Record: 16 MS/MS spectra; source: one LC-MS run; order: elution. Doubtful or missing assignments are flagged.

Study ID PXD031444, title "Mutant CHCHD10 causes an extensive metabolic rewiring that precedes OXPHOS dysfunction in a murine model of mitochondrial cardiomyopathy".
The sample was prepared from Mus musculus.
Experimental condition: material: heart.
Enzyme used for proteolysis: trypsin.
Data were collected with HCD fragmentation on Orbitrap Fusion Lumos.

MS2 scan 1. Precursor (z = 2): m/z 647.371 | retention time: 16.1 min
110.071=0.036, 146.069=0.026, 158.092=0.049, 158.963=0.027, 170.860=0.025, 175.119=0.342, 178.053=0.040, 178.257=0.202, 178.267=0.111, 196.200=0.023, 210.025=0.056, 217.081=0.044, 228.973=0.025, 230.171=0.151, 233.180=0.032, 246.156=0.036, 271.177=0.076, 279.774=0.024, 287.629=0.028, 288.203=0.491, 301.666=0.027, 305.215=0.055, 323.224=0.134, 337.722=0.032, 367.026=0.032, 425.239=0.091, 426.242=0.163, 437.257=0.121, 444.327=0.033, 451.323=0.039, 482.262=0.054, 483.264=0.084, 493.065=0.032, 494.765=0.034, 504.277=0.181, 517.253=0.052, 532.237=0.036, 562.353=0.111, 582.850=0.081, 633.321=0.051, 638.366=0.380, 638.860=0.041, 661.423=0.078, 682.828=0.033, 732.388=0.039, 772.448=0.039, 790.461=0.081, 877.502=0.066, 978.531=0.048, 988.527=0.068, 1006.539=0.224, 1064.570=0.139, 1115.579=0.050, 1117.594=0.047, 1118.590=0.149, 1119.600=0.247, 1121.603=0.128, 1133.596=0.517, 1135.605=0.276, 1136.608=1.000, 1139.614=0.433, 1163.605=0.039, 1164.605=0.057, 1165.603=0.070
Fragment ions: y1 175.119; y2 288.203; y4 504.277; y5 633.321; y6 732.388; y7++ 582.850; b2 562.353; b3 661.423; b4 790.461; b5 877.502; b6 1006.539; y1-NH3 158.092; y2-NH3 271.177; b4-H2O 772.448; b6-H2O 988.527; b6-H2O++ 494.765; prec-H2O++ 638.366; prec-NH3++ 638.860; whole tag 305.215
Possible peptides: {"EK[TMTpro]VESELR": 0.99}
Modifications: a TMTpro tag on K2 | Molecular formula: C49[13C]7H97N13[15N]2O19 | Monoisotopic mass: 1292.7261 Da | Explained intensity: 33%

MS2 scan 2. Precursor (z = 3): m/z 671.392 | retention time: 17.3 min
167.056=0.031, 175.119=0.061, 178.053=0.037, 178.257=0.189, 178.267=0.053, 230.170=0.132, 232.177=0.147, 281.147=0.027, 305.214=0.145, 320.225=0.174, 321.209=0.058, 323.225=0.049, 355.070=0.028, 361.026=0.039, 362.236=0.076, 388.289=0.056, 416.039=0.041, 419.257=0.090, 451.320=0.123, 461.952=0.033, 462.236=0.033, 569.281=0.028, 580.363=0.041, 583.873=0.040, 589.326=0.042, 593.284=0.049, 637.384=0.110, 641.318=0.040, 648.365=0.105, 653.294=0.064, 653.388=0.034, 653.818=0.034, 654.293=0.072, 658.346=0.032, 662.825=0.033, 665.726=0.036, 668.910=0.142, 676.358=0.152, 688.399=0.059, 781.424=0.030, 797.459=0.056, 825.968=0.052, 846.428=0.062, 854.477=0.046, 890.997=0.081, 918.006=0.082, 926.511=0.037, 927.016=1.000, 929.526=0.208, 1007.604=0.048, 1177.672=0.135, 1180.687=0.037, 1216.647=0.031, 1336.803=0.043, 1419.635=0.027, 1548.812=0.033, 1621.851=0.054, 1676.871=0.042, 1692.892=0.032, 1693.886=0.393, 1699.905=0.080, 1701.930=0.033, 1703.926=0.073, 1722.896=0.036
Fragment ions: y1 451.320; y2 580.363; y3 637.384; y5++ 583.873; y7 1336.803; y7++ 668.910; y10++ 797.459; y11++ 825.968; b1 362.236; b2 419.257; b4 589.326; b5 676.358; b7 846.428; b9++ 688.399; b11++ 781.424; b5-H2O 658.346; a5 648.365; whole tag 305.214
Possible peptides: {"[TMTpro]-GGP[Oxidation]GSP[Oxidation]GPK[TMTpro]GEK[TMTpro]": 0.75}

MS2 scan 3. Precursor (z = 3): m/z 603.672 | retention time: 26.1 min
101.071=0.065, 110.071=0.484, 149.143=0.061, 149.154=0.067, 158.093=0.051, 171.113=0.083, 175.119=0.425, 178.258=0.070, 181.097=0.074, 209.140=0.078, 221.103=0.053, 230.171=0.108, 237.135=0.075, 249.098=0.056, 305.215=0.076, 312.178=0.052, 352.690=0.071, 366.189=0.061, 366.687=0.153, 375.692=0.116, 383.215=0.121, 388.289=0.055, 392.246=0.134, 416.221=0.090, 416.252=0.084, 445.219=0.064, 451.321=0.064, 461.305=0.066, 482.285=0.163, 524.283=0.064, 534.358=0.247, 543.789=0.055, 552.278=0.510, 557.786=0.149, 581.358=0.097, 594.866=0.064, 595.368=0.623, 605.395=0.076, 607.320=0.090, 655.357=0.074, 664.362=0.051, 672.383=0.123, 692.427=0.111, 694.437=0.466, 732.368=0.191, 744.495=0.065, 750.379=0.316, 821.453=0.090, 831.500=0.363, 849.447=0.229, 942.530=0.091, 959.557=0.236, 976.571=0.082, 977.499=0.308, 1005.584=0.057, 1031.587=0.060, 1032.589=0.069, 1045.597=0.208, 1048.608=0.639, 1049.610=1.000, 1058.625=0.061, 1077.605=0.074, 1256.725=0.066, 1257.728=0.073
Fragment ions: y1 175.119; y2 312.178; y3 383.215; y4 482.285; y5 595.368; y6 694.437; y7 831.500; y7++ 416.252; y8 959.557; y9 1058.625; y11 1256.725; b1 392.246; b2 552.278; b4 750.379; b5 849.447; b6 977.499; b7++ 557.786; b8++ 607.320; y1-NH3 158.093; y3-NH3 366.189; y8-NH3 942.530; b4-H2O 732.368; a2 524.283; a5 821.453; VA internal 171.113; HV-CO internal 209.140; HV internal 237.135; immonium Q 101.071; immonium H 110.071; whole tag 305.215; y11 M+1 1257.728
Possible peptides: {"[TMTpro]-SC[Carbamidomethyl]PTVQHVLVAHR via the M+1 peak": 0.99}
Modifications: a TMTpro tag on the N-terminus and carbamidomethylation on C2 | Molecular formula: C72[13C]7H131N23[15N]2O21S | Monoisotopic mass: 1806.9848 Da | Explained intensity: 58%

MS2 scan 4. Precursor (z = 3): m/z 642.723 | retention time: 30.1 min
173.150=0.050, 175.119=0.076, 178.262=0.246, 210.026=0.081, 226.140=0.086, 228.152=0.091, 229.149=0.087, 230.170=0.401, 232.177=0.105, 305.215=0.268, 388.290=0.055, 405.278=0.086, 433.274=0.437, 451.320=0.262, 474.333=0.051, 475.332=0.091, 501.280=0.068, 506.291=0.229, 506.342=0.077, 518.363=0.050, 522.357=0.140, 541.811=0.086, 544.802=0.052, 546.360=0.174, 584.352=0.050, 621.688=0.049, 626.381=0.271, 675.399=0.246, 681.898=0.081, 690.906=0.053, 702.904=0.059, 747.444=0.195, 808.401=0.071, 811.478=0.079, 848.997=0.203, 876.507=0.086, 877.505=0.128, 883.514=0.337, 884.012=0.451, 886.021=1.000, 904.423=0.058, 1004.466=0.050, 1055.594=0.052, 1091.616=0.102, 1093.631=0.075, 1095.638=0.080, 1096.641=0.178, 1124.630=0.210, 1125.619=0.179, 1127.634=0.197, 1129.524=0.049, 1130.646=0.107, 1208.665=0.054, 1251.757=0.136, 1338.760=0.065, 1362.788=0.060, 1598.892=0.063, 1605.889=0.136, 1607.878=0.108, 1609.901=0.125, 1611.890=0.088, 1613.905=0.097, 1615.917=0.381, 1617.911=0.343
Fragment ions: y1 451.320; y2 522.357; y4++ 506.342; y6 1251.757; y6++ 626.381; y7++ 690.906; y8++ 747.444; b1 433.274; b2 546.360; b3 675.399; b7++ 702.904; y7-H2O 1362.788; y7-H2O++ 681.898; a1 405.278; a2 518.363; whole tag 305.215
Possible peptides: {"[TMTpro]-QLEE[Dehydrated]EGK[TMTpro]AK[TMTpro]": 0.45, "[TMTpro]-QLEEE[Dehydrated]GK[TMTpro]AK[TMTpro]": 0.45}
The peaks do not settle the modification site.

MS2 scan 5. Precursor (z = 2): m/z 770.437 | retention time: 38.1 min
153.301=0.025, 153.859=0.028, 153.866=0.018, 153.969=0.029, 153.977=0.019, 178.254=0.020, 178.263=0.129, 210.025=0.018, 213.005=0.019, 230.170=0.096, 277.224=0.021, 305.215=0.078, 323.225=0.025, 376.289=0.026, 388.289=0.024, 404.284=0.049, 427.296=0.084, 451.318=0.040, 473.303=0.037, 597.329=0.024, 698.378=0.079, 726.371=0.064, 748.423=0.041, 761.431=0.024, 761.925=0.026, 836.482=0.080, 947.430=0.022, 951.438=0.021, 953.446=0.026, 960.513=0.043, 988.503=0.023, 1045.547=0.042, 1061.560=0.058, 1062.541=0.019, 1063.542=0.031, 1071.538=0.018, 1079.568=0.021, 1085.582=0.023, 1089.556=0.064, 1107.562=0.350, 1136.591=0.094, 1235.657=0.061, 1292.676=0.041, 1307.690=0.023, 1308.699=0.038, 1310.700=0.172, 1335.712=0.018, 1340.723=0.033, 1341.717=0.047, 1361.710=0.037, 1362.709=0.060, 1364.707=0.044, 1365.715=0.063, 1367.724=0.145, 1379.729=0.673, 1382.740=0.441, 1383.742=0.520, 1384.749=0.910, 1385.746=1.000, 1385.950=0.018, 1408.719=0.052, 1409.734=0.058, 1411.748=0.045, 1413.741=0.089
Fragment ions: y1 451.318; y6 1079.568; y7 1136.591; b1 404.284; b4 726.371; b6 988.503; b7 1089.556; y6-H2O 1061.560; y6-NH3 1062.541; b7-H2O 1071.538; a1 376.289; a4 698.378; a6 960.513; prec-H2O++ 761.431; prec-NH3++ 761.925; whole tag 305.215
Possible peptides: {"[TMTpro]-VGNEYVTK[TMTpro], carrying a sodium ion in place of a proton (+21.982 Da) at an undetermined site": 0.40}

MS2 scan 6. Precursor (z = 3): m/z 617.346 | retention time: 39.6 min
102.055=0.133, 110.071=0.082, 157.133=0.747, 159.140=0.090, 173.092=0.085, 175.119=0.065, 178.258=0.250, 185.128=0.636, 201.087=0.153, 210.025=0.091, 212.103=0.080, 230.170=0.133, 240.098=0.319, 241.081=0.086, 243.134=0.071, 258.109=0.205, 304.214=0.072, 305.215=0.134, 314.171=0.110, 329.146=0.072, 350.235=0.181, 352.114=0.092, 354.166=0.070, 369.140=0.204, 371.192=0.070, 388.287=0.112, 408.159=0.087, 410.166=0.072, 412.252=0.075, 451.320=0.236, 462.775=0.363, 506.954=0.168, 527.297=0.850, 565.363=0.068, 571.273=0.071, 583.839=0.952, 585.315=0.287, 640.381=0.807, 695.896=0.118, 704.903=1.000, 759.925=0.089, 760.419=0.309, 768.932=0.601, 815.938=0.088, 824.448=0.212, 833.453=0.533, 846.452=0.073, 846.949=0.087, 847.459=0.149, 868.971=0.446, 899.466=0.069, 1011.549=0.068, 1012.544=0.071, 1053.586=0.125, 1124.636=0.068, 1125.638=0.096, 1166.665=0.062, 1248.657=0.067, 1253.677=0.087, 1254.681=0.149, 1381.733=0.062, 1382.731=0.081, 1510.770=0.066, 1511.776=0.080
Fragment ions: no ion series assigned
Possible peptides: unassigned

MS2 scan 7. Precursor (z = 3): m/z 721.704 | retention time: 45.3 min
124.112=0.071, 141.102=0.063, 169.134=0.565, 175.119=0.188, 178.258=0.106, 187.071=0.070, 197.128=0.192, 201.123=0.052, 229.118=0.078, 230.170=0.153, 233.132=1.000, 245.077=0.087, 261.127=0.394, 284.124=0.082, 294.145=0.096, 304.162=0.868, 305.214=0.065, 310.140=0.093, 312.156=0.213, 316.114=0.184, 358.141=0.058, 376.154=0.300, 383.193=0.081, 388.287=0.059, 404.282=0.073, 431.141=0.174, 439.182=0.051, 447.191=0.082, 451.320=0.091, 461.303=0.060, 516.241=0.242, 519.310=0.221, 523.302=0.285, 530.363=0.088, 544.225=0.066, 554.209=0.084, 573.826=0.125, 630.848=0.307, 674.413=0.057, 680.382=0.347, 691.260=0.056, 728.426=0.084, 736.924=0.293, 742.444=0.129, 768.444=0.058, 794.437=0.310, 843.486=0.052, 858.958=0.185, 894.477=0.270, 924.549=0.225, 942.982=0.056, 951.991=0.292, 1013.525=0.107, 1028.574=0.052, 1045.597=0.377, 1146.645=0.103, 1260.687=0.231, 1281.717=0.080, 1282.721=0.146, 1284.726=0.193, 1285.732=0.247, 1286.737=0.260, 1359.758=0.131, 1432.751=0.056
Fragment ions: y1 175.119; y2 304.162; y4 516.241; y6 1045.597; y6++ 523.302; y7 1146.645; y7++ 573.826; y8 1260.687; y8++ 630.848; y9 1359.758; y9++ 680.382; y10++ 736.924; y11++ 794.437; y12++ 858.958; y13++ 894.477; y14++ 951.991; b2 261.127; b3 376.154; b4 447.191; b6 691.260; y6-NH3 1028.574; y14-H2O++ 942.982; b2-CH4SO 197.128; b3-CH4SO 312.156; b3-H2O 358.141; b4-CH4SO 383.193; a2 233.132; DA internal 187.071; LD-CO internal 201.123; LD internal 229.118; ED internal 245.077; DAE internal 316.114; DAED internal 431.141; PK[TMTpro] internal 530.363; PK[TMTpro]PD internal 742.444; whole tag 305.214
Possible peptides: {"M[Oxidation]LDAEDIVNTPK[TMTpro]PDER": 0.99}
Modifications: oxidation on M1 and a TMTpro tag on K12 | Molecular formula: C85[13C]7H152N22[15N]2O33S | Monoisotopic mass: 2162.0850 Da | Explained intensity: 69%

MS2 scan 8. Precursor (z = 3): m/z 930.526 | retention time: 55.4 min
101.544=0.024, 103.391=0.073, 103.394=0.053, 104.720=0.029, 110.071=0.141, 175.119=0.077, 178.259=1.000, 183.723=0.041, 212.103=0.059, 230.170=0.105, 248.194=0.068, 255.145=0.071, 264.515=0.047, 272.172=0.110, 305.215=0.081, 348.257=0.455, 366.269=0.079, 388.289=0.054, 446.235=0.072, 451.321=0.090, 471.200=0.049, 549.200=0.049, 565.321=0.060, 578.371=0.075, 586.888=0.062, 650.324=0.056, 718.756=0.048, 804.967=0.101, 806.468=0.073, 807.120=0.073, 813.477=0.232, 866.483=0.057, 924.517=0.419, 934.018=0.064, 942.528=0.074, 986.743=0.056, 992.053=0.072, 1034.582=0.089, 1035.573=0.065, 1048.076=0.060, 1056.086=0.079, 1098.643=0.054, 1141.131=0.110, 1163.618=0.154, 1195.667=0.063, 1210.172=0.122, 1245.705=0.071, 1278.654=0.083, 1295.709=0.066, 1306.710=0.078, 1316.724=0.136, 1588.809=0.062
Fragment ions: y1 175.119; y2 272.172; y5 565.321; y7 806.468; y9 1034.582; y10 1163.618; y11 1278.654; y14 1588.809; b11++ 813.477; b13++ 942.528; b14++ 992.053; b15++ 1056.086; b17++ 1141.131; y2-NH3 255.145; b11-NH3++ 804.967; prec-NH3+++ 924.517; immonium H 110.071; whole tag 305.215
Possible peptides: {"[TMTpro]-LRPRPYLPNVDEEVQIGHVPR via the M+1 peak": 0.99}
Modifications: a TMTpro tag on the N-terminus | Molecular formula: C119[13C]7H203N35[15N]2O34 | Monoisotopic mass: 2787.5469 Da | Explained intensity: 37%

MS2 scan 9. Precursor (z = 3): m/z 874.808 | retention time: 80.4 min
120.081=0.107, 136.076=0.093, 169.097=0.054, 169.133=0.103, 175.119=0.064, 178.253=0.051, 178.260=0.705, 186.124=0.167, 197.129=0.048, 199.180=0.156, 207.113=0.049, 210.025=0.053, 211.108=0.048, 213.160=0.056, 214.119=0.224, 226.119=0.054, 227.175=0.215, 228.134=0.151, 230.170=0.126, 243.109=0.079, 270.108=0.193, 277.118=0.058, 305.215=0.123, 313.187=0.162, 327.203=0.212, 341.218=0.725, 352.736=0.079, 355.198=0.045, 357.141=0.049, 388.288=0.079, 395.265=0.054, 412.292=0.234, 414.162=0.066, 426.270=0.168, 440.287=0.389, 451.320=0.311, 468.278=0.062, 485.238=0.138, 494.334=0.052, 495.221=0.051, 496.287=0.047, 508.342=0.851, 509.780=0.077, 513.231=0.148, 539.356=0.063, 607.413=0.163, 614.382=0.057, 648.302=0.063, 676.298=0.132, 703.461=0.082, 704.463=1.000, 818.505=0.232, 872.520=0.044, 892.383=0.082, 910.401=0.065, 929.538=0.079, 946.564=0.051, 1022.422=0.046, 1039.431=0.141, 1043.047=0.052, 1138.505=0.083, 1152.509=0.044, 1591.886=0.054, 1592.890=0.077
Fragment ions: y1 451.320; y2 508.342; y3 607.413; y4 704.463; y4++ 352.736; y5 818.505; y6 946.564; b2 227.175; b3 341.218; b4 440.287; b5 539.356; y6-NH3 929.538; a2 199.180; a4 412.292; VP-CO internal 169.133; NV-CO internal 186.124; VP internal 197.129; NV internal 214.119; IN internal 228.134; QN internal 243.109; PGD internal 270.108; FE internal 277.118; NVV internal 313.187; INV internal 327.203; PGDS internal 357.141; PGDSG internal 414.162; INVV internal 426.270; PGDSGV internal 513.231; immonium F 120.081; immonium Y 136.076; whole tag 305.215
Possible peptides: {"IINVVPGDSGVYSFEVQNPVGK[TMTpro]": 0.90}
Modifications: a TMTpro tag on K22 | Molecular formula: C113[13C]7H189N27[15N]2O36 | Monoisotopic mass: 2621.4026 Da | Explained intensity: 70%

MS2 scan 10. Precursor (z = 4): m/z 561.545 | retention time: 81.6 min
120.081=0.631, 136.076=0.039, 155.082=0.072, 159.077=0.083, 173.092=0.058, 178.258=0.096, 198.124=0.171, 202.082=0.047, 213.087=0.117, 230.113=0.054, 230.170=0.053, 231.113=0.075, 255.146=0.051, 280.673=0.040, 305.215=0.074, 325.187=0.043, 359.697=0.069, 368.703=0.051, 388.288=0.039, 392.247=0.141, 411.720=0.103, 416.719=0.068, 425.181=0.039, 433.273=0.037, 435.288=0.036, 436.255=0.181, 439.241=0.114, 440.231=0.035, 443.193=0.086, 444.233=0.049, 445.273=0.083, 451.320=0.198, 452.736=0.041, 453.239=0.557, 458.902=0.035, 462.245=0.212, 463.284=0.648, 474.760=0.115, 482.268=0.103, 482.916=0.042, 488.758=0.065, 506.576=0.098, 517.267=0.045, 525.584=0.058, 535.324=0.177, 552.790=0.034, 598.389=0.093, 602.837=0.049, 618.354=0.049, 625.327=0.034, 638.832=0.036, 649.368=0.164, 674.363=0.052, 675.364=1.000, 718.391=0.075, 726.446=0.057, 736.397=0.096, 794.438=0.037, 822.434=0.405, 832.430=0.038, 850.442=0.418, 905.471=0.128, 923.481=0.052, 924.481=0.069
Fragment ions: y1 451.320; y2 598.389; y4 726.446; y9++ 625.327; b1 392.247; b2 463.284; b4 675.364; b5 822.434; b6 923.481; b2-H2O 445.273; b6-H2O 905.471; a2 435.288; a5 794.438; TA-H2O internal 155.082; TA internal 173.092; PD internal 213.087; immonium F 120.081; whole tag 305.215
Possible peptides: {"[TMTpro]-SAPDFTATAVVDGAFK[TMTpro] with a calcium ion in place of two protons (+37.947 Da); the site is not settled": 0.90}

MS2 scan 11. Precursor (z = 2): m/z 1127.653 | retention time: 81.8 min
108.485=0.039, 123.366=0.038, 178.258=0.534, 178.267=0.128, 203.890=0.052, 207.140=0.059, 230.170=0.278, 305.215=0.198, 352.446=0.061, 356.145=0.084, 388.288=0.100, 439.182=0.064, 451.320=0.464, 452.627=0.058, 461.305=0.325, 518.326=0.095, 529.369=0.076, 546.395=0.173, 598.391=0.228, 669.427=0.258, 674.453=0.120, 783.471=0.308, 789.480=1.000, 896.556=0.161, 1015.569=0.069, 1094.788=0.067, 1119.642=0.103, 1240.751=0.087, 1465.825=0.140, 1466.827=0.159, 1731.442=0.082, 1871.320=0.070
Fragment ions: y1 451.320; y2 598.391; y3 669.427; y4 783.471; y5 896.556; y10 1465.825; b2 546.395; b4 674.453; b5 789.480; b7 1015.569; b2-NH3 529.369; PEE internal 356.145; whole tag 305.215; y10 M+1 1466.827
Possible peptides: {"LK[TMTpro]GADPEETILNAFK[TMTpro]": 0.99}
Modifications: a TMTpro tag on K2 and a TMTpro tag on K15 | Molecular formula: C90[13C]14H170N20[15N]4O30 | Monoisotopic mass: 2253.2866 Da | Explained intensity: 61%

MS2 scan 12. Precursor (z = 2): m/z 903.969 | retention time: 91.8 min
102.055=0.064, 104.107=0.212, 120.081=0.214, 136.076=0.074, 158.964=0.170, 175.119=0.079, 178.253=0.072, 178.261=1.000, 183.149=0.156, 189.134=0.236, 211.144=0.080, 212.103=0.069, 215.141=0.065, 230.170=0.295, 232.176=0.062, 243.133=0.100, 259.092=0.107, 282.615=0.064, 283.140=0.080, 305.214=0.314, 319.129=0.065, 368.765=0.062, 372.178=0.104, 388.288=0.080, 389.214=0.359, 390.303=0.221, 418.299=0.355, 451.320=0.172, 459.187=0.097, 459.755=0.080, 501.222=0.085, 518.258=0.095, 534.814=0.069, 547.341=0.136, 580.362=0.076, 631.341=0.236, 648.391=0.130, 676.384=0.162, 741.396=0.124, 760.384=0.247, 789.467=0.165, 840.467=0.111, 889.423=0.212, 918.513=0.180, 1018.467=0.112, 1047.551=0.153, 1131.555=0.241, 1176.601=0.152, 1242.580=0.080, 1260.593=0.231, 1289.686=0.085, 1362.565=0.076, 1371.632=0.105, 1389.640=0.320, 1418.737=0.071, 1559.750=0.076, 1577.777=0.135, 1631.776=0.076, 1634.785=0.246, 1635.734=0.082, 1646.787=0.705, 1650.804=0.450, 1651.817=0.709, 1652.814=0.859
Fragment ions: y1 175.119; y3 389.214; y4 518.258; y5 631.341; y6 760.384; y7 889.423; y8 1018.467; y9 1131.555; y10 1260.593; y11 1389.640; b1 418.299; b2 547.341; b3 676.384; b4 789.467; b5 918.513; b6 1047.551; b7 1176.601; b8 1289.686; b9 1418.737; y6-NH3++ 372.178; y10-H2O 1242.580; y11-H2O 1371.632; a1 390.303; a3 648.391; EELE internal 501.222; immonium E 102.055; whole tag 305.214
Possible peptides: {"[TMTpro]-IEELEEEIEAE[Methyl]R": 0.30, "[TMTpro]-IEELEEEIEAER[Methyl]": 0.30, "[TMTpro]-IEELEEELEAER[Methyl]": 0.30}

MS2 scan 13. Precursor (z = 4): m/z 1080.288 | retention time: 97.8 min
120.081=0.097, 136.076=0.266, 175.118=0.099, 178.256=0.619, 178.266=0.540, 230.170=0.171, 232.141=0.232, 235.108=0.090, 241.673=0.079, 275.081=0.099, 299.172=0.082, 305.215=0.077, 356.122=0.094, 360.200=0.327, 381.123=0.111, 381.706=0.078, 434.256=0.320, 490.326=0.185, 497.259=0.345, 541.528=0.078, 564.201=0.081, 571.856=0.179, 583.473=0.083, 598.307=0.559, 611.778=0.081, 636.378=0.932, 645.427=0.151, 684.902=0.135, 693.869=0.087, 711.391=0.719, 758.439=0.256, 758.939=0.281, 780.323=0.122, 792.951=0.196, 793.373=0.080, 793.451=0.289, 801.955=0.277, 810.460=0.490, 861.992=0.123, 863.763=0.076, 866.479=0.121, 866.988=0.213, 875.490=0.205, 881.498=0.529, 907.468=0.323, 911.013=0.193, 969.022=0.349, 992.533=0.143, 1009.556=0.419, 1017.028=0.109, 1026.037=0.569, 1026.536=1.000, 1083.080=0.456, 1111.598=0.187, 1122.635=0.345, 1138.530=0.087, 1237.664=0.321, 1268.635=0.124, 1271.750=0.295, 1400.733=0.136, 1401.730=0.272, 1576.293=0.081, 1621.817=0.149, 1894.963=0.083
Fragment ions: y1 175.118; y2 232.141; y3 360.200; y4 497.259; y5 598.307; y6 711.391; y7 810.460; y8 881.498; y9 1009.556; y10 1122.635; y11 1237.664; y12 1400.733; b1 434.256; b3++ 490.326; b4++ 571.856; b5 1271.750; b5++ 636.378; b6++ 684.902; b7++ 758.439; b8++ 801.955; b9++ 875.490; b10++ 911.013; b12++ 1026.037; b17++ 1268.635; y9-NH3 992.533; b8-H2O++ 792.951; b8-NH3++ 793.451; b9-H2O++ 866.479; b12-H2O++ 1017.028; FS internal 235.108; NC[Carbamidomethyl] internal 275.081; QAV internal 299.172; C[Carbamidomethyl]GY internal 381.123; immonium F 120.081; immonium Y 136.076; whole tag 305.215; b7++ M+1 758.939; b9-H2O++ M+1 866.988; b12++ M+1 1026.536; y12 M+1 1401.730
Possible peptides: {"[TMTpro]-EIK[TMTpro]YEPFSFADDIGSNNC[Carbamidomethyl]GYYDLQAVLTHQGR via the M+2 peak": 0.90, "[TMTpro]-EIK[TMTpro]YEPFSFADDIGSN[Deamidated]NC[Carbamidomethyl]GYYDLQAVLTHQGR via the M+1 peak": 0.05}
Either deamidation, or the instrument picked a heavier isotope.
Modifications: a TMTpro tag on the N-terminus, a TMTpro tag on K3 and carbamidomethylation on C18 | Molecular formula: C180[13C]14H289N45[15N]4O60S | Monoisotopic mass: 4315.1141 Da | Explained intensity: 73%

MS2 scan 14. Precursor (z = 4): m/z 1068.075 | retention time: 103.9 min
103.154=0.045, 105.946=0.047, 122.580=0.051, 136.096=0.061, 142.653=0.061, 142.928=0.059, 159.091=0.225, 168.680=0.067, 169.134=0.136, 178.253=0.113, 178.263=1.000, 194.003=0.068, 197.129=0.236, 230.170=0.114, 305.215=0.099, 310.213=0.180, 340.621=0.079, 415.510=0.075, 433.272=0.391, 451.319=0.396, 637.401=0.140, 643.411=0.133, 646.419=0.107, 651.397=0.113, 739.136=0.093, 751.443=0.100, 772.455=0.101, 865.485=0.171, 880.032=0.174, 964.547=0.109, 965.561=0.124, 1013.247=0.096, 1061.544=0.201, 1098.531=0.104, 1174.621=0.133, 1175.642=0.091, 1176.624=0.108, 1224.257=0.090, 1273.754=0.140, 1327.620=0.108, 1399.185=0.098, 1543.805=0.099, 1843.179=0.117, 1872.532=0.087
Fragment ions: y1 451.319; y2 637.401; y3 751.443; y4 865.485; y5 964.547; y8 1273.754; b1 433.272; b3 643.411; b4 772.455; b7 1061.544; b8 1174.621; b15++ 1176.624; b11-NH3 1543.805; PVL internal 310.213; immonium W 159.091; whole tag 305.215
Possible peptides: {"[TMTpro]-QPLESSDLWSLN[Deamidated]K[TMTpro]EDTSEEVVPVLVNNWK[TMTpro]": 0.75, "[TMTpro]-QPLESSDLWSLNK[TMTpro]EDTSEEVVPVLVNNWK[TMTpro] via the M+1 peak": 0.15}
Either deamidation, or the instrument picked a heavier isotope.

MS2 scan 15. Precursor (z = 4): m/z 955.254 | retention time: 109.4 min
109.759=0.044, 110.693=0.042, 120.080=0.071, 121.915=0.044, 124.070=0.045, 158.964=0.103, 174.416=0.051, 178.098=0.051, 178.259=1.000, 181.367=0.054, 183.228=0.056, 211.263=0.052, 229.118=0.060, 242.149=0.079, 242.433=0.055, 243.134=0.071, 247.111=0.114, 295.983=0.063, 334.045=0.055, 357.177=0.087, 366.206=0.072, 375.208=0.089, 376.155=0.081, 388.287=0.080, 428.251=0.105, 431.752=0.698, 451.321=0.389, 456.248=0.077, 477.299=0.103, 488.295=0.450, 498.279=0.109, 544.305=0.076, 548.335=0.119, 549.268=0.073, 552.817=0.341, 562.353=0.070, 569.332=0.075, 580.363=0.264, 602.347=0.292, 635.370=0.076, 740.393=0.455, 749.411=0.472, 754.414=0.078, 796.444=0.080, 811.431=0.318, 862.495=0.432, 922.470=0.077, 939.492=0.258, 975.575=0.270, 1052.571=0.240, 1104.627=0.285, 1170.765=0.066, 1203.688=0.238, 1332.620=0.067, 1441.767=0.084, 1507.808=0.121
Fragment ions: y1 451.321; y2 580.363; y3 740.393; y4 811.431; y5 939.492; y6 1052.571; y11 1507.808; y11++ 754.414; b2 477.299; b3 548.335; b4 635.370; b5 749.411; b6 862.495; b7 975.575; b8 1104.627; b9 1203.688; y2-H2O 562.353; y5-NH3 922.470; EV internal 229.118; LQ internal 242.149; IE internal 243.134; VM[Oxidation] internal 247.111; PGTT internal 357.177; M[Oxidation]VE internal 376.155; SNLI internal 428.251; PGTTV internal 456.248; PGTTVL internal 569.332; immonium F 120.080
Possible peptides: {"[TMTpro]-TAASNLIEVFVDGQSVM[Oxidation]VEPGTTVLQAC[Carbamidomethyl]EK[TMTpro]": 0.95}
Modifications: a TMTpro tag on the N-terminus, oxidation on M17, carbamidomethylation on C28 and a TMTpro tag on K30 | Molecular formula: C153[13C]14H275N37[15N]4O55S2 | Monoisotopic mass: 3816.9775 Da | Explained intensity: 54%

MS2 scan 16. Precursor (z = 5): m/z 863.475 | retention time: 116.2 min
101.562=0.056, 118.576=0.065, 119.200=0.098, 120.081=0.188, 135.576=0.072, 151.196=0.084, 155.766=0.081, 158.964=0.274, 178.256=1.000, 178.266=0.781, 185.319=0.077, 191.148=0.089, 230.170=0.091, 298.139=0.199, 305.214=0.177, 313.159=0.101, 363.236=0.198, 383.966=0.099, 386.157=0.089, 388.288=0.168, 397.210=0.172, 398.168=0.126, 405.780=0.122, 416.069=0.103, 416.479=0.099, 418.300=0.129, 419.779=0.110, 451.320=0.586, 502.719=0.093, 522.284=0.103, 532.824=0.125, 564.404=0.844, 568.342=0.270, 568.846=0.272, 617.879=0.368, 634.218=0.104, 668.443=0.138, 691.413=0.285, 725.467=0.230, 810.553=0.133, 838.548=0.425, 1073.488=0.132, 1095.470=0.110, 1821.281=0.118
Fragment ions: y1 451.320; y2 564.404; b1 418.300; b3 668.443; b4 725.467; b4++ 363.236; b5 838.548; b5++ 419.779; b7++ 532.824; b8++ 568.342; b9++ 617.879; b10++ 691.413; a5 810.553; PEA internal 298.139; GIPE internal 397.210; PGNE internal 398.168; immonium F 120.081; whole tag 305.214; b8++ M+1 568.846
Possible peptides: {"[TMTpro]-LHLGIPEAVFVEDVDSFMK[TMTpro]QPGNETADTVLK[TMTpro] via the M+1 peak": 0.85}
Modifications: a TMTpro tag on the N-terminus, a TMTpro tag on K19 and a TMTpro tag on K31 | Molecular formula: C176[13C]21H314N40[15N]6O58S | Monoisotopic mass: 4311.3282 Da | Explained intensity: 54%